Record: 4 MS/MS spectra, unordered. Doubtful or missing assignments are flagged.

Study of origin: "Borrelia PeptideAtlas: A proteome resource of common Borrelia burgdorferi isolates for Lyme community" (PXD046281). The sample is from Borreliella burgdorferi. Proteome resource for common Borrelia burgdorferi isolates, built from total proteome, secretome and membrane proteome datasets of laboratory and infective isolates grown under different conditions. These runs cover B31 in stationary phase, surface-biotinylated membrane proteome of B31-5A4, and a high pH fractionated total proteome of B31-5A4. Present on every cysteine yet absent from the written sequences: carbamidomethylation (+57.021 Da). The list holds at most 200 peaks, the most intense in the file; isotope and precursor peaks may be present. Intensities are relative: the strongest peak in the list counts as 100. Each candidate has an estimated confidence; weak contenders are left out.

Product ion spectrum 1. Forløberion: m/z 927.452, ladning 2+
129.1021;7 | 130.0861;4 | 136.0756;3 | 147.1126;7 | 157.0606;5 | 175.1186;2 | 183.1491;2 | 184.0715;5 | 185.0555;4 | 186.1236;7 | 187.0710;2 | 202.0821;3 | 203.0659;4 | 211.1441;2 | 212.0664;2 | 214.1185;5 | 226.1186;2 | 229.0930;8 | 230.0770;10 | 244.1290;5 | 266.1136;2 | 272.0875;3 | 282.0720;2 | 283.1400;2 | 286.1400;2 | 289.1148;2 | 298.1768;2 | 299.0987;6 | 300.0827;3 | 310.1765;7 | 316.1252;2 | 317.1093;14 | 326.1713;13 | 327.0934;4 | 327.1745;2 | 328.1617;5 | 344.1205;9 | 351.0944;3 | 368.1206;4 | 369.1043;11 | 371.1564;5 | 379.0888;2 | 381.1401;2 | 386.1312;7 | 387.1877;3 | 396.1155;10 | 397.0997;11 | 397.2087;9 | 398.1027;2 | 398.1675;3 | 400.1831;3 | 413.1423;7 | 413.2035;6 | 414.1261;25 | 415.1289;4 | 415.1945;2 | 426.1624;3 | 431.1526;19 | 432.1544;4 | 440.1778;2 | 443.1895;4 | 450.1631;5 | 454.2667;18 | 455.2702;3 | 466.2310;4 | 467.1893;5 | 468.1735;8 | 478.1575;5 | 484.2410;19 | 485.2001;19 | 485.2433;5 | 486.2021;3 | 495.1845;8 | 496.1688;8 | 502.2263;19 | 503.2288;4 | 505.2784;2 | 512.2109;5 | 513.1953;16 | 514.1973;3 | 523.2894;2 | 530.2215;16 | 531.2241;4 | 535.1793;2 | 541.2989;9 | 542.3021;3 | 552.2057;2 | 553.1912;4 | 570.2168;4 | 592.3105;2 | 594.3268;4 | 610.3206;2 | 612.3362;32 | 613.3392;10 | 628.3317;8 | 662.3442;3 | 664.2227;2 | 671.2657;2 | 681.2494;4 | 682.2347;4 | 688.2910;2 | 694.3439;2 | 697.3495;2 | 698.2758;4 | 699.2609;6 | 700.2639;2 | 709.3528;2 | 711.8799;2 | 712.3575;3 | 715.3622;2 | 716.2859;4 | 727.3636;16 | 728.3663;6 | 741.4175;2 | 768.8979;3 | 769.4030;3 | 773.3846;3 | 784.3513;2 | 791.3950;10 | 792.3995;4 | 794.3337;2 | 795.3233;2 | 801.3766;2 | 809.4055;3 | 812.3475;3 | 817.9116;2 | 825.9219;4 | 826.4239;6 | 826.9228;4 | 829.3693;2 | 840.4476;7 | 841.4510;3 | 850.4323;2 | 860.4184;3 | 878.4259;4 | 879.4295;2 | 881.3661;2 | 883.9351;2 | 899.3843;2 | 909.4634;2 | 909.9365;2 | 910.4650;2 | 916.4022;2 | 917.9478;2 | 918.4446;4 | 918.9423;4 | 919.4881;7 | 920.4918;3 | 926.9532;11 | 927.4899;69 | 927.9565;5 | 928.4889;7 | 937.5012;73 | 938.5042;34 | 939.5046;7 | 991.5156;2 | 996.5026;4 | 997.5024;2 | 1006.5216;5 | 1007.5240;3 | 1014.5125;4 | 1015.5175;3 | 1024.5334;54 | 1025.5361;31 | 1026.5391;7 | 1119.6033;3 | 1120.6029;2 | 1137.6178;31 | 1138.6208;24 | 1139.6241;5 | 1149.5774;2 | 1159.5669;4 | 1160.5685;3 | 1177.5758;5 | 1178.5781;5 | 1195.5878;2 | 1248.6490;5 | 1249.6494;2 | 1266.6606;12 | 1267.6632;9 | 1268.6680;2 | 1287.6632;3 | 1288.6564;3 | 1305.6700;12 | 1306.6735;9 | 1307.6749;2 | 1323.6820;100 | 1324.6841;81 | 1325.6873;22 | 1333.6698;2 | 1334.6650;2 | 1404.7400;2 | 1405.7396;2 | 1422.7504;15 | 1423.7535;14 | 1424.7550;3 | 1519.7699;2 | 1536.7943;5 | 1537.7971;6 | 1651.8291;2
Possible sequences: unassigned

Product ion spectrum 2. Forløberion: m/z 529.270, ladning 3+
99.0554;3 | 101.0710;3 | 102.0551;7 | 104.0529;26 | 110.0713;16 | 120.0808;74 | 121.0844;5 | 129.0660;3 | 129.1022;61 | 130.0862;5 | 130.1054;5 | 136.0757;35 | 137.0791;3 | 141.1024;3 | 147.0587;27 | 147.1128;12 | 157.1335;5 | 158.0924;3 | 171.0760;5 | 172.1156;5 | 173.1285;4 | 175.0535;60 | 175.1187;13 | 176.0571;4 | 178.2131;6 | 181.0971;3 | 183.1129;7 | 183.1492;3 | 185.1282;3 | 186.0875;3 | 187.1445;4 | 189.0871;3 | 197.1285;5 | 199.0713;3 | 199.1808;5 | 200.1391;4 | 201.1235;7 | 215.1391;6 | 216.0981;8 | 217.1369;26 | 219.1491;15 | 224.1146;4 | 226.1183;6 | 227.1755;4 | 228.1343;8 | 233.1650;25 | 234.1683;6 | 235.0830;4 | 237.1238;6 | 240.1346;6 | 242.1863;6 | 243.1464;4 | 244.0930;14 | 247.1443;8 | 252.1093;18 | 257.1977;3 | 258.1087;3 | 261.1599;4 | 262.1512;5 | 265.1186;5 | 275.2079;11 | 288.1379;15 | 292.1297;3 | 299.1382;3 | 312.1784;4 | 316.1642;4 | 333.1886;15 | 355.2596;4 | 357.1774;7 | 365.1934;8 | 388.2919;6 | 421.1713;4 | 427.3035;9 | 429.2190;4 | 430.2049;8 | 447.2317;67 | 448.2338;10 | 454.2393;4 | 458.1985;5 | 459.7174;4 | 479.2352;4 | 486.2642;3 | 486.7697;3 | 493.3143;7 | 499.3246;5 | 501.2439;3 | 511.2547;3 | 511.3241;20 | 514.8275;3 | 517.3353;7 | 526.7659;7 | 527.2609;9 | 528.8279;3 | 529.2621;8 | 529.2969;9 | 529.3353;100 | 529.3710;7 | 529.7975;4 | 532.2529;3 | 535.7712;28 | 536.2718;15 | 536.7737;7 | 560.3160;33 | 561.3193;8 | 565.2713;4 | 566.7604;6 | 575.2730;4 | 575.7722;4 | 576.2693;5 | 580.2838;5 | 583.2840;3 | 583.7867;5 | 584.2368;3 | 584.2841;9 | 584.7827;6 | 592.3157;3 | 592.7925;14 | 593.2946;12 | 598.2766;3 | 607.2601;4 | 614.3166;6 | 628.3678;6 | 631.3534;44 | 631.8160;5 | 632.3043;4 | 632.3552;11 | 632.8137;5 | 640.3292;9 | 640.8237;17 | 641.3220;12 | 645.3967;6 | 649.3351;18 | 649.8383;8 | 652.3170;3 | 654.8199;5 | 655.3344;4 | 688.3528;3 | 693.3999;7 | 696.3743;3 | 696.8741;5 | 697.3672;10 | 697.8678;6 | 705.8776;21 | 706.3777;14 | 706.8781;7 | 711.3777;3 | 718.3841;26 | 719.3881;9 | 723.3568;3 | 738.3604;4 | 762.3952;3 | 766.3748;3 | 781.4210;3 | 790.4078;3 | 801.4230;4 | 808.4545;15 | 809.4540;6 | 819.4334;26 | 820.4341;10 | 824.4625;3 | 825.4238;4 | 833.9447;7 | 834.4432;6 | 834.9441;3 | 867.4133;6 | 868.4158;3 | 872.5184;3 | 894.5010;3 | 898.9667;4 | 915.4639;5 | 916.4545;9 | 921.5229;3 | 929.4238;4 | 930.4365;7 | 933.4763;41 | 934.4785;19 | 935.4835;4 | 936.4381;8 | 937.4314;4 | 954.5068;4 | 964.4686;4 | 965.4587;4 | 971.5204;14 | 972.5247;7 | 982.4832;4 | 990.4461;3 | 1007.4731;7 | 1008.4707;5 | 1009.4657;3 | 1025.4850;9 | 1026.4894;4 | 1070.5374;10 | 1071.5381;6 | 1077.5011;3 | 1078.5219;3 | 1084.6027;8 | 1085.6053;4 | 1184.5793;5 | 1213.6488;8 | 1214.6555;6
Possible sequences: unassigned

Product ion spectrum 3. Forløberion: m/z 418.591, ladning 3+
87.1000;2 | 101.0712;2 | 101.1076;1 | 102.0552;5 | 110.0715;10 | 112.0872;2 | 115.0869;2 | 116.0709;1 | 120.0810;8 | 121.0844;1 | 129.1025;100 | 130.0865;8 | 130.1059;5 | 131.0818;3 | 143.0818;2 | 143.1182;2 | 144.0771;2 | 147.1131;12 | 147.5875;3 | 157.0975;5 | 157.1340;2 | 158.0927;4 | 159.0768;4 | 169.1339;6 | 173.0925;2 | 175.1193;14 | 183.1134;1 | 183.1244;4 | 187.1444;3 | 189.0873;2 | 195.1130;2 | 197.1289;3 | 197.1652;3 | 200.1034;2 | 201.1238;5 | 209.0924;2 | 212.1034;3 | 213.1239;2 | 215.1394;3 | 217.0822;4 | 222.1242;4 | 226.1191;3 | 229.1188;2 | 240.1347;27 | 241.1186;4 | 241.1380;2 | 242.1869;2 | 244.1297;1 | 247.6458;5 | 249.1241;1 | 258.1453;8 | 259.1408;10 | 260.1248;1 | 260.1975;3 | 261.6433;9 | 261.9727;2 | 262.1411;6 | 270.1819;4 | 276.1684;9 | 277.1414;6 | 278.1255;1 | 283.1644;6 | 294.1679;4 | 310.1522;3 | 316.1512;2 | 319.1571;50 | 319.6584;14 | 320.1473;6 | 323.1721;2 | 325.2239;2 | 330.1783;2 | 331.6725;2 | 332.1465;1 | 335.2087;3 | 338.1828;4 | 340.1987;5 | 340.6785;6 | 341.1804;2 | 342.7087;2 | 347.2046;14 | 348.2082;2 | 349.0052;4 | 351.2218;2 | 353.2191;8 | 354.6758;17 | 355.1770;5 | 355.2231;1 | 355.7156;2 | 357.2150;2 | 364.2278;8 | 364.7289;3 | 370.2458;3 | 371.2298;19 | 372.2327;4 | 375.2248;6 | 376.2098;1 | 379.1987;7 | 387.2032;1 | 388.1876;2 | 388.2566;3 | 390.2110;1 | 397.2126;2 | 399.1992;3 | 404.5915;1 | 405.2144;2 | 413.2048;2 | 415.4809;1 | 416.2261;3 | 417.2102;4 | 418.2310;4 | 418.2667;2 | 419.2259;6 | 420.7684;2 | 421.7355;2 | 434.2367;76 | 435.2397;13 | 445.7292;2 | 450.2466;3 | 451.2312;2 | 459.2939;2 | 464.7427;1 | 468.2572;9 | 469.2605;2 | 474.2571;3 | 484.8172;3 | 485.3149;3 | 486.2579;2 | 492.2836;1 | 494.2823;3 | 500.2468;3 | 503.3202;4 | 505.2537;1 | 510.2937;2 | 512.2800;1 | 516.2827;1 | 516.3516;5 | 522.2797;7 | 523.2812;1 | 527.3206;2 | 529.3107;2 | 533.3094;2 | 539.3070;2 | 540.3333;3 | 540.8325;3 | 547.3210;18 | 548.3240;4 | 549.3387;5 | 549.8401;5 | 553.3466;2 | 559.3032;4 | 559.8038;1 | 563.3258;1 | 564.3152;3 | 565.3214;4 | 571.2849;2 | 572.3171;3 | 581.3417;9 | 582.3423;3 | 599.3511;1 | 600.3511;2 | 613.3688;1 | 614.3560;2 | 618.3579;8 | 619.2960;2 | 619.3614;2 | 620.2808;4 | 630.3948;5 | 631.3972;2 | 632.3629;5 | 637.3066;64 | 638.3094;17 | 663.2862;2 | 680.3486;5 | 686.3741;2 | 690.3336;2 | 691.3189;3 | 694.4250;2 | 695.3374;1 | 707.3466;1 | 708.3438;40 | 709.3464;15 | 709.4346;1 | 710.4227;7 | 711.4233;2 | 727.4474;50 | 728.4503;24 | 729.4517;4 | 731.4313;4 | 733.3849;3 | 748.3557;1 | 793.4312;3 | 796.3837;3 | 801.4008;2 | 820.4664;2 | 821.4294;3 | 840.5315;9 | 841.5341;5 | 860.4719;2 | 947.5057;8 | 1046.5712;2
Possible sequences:
1. [Acetyl]-IEKIPNKQIK via the M+1 peak, probable
PTMs: acetylation on the N-terminus
Calculated monoisotopic mass: 1251.7551 Da
Fragment annotation: immonium Q 101.0712 | immonium K 101.1076 | immonium E 102.0552 | y1-H2O 129.1025 | y1-NH3 130.0865 | y1-H2O iso1 130.1059 | y1 147.1131 | y2-H2O 242.1869 | y2 260.1975 | y6-NH3^2 355.7156 | y6^2 364.2278 | y6^2 iso1 364.7289 | y3-H2O 370.2458 | y3-NH3 371.2298 | y3-NH3 iso1 372.2327 | y3 388.2566 | prec^3 418.2667 | y7^2 420.7684 | y8^2 484.8172 | y8^2 iso1 485.3149 | y4 516.3516 | y9-H2O^2 540.3333 | y9-H2O^2 iso1 540.8325 | y9^2 549.3387 | y9^2 iso1 549.8401 | y5-NH3 613.3688 | y5 630.3948 | y5 iso1 631.3972 | y6-NH3 710.4227 | y6-NH3 iso1 711.4233 | y6 727.4474 | y6 iso1 728.4503 | y6 iso2 729.4517 | y7 840.5315 | y7 iso1 841.5341

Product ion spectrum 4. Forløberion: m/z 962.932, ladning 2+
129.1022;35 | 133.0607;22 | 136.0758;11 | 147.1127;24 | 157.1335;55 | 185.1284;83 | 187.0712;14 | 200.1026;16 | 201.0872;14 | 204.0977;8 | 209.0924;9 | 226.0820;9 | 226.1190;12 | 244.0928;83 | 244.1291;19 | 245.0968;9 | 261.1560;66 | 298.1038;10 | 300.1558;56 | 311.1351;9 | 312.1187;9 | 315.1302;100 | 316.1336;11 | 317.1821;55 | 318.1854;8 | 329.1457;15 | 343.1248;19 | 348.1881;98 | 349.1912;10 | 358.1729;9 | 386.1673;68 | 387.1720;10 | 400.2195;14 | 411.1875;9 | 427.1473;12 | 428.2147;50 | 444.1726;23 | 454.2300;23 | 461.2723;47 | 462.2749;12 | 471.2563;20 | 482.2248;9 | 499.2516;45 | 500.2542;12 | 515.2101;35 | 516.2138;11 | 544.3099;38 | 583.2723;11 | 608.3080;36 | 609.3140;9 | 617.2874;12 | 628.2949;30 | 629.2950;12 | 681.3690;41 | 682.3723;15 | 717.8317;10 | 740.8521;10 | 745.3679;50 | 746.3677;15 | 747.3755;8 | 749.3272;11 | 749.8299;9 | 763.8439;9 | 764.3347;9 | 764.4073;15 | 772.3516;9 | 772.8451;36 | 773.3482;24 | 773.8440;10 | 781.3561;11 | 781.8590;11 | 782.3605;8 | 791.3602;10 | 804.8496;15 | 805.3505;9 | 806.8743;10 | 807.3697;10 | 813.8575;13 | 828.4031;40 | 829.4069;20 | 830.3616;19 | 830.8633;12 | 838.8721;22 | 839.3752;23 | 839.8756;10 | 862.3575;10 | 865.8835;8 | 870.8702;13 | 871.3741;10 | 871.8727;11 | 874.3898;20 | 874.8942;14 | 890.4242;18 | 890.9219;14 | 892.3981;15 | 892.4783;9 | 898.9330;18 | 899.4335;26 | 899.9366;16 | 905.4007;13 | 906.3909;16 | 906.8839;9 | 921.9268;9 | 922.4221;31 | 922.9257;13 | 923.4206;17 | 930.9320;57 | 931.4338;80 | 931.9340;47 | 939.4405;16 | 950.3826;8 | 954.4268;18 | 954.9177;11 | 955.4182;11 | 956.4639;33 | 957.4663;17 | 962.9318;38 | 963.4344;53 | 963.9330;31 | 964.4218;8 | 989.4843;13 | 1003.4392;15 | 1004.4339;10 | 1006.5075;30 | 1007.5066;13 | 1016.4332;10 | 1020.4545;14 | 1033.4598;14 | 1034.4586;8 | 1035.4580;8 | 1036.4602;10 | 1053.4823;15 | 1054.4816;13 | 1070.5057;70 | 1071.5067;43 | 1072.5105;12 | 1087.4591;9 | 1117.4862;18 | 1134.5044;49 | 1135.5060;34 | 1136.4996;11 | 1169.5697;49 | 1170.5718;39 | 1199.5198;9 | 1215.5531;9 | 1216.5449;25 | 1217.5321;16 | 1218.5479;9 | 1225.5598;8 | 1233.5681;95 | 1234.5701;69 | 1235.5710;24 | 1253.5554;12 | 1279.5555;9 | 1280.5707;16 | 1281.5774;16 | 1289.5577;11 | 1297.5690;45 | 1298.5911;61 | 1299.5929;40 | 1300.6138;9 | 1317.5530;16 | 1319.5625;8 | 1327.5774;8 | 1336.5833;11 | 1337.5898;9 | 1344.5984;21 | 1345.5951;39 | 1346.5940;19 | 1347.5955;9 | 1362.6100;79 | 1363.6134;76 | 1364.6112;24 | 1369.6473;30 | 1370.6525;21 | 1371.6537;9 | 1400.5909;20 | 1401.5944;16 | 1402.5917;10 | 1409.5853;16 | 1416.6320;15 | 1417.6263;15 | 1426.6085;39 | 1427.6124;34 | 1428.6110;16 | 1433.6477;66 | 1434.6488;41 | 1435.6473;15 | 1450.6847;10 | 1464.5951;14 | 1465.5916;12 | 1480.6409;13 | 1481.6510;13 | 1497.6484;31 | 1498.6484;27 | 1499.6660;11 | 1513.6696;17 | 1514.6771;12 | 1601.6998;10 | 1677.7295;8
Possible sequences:
1. IADQAQ[Deamidated]YNQM[Oxidation]HM[Oxidation]LSNK, secure
PTMs: deamidation on Q6, oxidation on M10 and oxidation on M12
Calculated monoisotopic mass: 1923.8455 Da
Fragment annotation: y1-H2O 129.1022 | immonium Y 136.0758 | y1 147.1127 | a2 157.1335 | b2 185.1284 | y2-NH3 244.1291 | y2 261.1560 | b3 300.1558 | int ADQ 315.1302 | int ADQ iso1 316.1336 | int QAQ[Deamidated] 329.1457 | y3 348.1881 | y3 iso1 349.1912 | int ADQA 386.1673 | int ADQA iso1 387.1720 | a4 400.2195 | b4-NH3 411.1875 | b4 428.2147 | int DQAQ[Deamidated] 444.1726 | y4 461.2723 | y4 iso1 462.2749 | a5 471.2563 | b5-NH3 482.2248 | b5 499.2516 | b5 iso1 500.2542 | y5-CH4SO 544.3099 | y5 608.3080 | y5 iso1 609.3140 | b6 628.2949 | b6 iso1 629.2950 | y6-CH4SO 681.3690 | y6-CH4SO iso1 682.3723 | y6 745.3679 | y6 iso1 746.3677 | y6 iso2 747.3755 | y12^2 749.3272 | y12^2 iso1 749.8299 | b7 791.3602 | y13-NH3^2 804.8496 | y13-NH3^2 iso1 805.3505 | y7-CH4SO 828.4031 | y7-CH4SO iso1 829.4069 | y14-CH4SO^2 838.8721 | y14-CH4SO^2 iso1 839.3752 | y14-CH4SO^2 iso2 839.8756 | y14-NH3^2 862.3575 | y14^2 870.8702 | y14^2 iso1 871.3741 | y14^2 iso2 871.8727 | y7-H2O 874.3898 | y7 892.3981 | b8 905.4007 | y15^2 906.3909 | y15^2 iso1 906.8839 | prec-CH4SO^2 930.9320 | prec-CH4SO^2 iso1 931.4338 | prec-CH4SO^2 iso2 931.9340 | prec-NH3^2 954.4268 | prec-NH3^2 iso1 954.9177 | prec-NH3^2 iso2 955.4182 | y8-CH4SO 956.4639 | y8-CH4SO iso1 957.4663 | prec^2 962.9318 | prec^2 iso1 963.4344 | prec^2 iso2 963.9330 | prec^2 iso3 964.4218 | y8-NH3 1003.4392 | y8-NH3 iso1 1004.4339 | b9-NH3 1016.4332 | y8 1020.4545 | b9 1033.4598 | b9 iso1 1034.4586 | b9 iso2 1035.4580 | b9 iso3 1036.4602 | y9-CH4SO 1070.5057 | y9-CH4SO iso1 1071.5067 | y9-CH4SO iso2 1072.5105 | y9-NH3 1117.4862 | y9 1134.5044 | y9 iso1 1135.5060 | y9 iso2 1136.4996 | y10-CH4SO 1233.5681 | y10-CH4SO iso1 1234.5701 | y10-CH4SO iso2 1235.5710 | b11-CH4SO 1253.5554 | y10-H2O 1279.5555 | a11 1289.5577 | y10 1297.5690 | y10 iso1 1298.5911 | y10 iso2 1299.5929 | y10 iso3 1300.6138 | b11 1317.5530 | y11-CH4SO 1362.6100 | y11-CH4SO iso1 1363.6134 | y11-CH4SO iso2 1364.6112 | b12-CH4SO 1400.5909 | b12-CH4SO iso1 1401.5944 | b12-CH4SO iso2 1402.5917 | y11-NH3 1409.5853 | y11 1426.6085 | y11 iso1 1427.6124 | y11 iso2 1428.6110 | y12-CH4SO 1433.6477 | y12-CH4SO iso1 1434.6488 | y12-CH4SO iso2 1435.6473 | b12 1464.5951 | b12 iso1 1465.5916 | y12 1497.6484 | y12 iso1 1498.6484 | y12 iso2 1499.6660 | b13-CH4SO 1513.6696 | b13-CH4SO iso1 1514.6771